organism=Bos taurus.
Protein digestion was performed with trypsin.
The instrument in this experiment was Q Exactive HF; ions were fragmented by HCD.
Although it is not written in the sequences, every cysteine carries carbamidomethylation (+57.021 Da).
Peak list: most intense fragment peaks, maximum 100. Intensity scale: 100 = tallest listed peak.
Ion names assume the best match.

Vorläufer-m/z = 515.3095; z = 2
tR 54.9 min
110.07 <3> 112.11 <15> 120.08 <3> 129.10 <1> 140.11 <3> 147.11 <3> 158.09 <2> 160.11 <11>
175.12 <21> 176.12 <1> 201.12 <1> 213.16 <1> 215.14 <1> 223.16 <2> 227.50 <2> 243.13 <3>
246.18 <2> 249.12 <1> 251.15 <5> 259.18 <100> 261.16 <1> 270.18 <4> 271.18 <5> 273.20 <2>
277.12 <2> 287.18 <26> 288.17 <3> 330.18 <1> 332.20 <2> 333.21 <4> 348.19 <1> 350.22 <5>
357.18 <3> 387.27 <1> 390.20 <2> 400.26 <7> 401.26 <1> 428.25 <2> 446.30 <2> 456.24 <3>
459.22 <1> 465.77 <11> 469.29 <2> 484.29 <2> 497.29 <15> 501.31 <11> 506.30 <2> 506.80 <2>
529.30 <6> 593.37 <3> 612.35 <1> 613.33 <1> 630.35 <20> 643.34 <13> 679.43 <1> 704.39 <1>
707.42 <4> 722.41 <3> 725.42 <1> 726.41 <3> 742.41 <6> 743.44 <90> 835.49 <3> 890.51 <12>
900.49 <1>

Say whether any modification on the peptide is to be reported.
Negative.

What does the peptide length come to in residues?
Residue count: 9.

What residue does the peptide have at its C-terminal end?
R = arginine.

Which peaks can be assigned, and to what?
175.12 → y1
387.27 → y3
630.35 → y5
743.44 → y6
287.18 → b3
400.26 → b4
643.34 → b6
742.41 → b7
428.25 → b8++
158.09 → y1-NH3
271.18 → y2-NH3
484.29 → y4-H2O
612.35 → y5-H2O
613.33 → y5-NH3
726.41 → y6-NH3
259.18 → a3
506.30 → precursor-H2O++
506.80 → precursor-NH3++
213.16 → internal VL
215.14 → internal TI
357.18 → internal IQD
456.24 → internal IQDV
176.12 → y1 isotope

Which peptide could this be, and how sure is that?
KGTIQDVLR
Match confidence: 90%